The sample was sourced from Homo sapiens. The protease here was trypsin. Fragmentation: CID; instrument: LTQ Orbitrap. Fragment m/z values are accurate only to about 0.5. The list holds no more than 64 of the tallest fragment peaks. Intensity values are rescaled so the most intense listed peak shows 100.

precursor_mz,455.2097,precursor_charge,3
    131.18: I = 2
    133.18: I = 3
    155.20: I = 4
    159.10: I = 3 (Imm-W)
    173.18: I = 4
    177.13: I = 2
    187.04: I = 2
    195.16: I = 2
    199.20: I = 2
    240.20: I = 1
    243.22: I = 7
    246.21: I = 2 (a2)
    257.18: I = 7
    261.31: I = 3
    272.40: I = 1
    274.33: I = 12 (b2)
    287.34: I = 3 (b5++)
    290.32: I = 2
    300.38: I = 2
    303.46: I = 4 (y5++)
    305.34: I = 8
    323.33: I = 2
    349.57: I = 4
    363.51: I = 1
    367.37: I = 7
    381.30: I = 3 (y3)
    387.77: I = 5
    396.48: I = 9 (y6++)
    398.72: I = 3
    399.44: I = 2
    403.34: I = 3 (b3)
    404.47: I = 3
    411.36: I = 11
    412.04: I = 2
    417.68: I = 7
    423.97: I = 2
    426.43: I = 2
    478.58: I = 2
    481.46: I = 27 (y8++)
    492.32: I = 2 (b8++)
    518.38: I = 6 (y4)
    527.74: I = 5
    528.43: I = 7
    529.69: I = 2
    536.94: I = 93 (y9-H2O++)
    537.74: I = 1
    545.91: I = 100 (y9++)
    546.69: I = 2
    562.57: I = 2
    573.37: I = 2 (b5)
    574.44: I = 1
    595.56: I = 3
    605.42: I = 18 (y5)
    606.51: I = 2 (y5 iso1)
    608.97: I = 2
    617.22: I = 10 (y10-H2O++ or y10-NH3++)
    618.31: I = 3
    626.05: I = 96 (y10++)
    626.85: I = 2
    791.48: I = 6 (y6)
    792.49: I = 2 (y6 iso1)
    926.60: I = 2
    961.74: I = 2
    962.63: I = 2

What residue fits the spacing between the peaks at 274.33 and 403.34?
A residue mass of 129.04, that of glutamate (E), matches the observed gap of 129.01.

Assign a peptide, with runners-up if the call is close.
LC[Carbamidomethyl]EGLWSHSFK - 0.99

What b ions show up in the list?
b2, b3, b5 and b8.

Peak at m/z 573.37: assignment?
The ion b5 accounts for m/z 573.37: the first 5 residues (LCEGL), charge 1+.

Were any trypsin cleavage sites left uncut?
Zero missed sites.

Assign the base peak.
That peak, m/z 545.91, is y9++: the last 9 residues (EGLWSHSFK), charge 2+.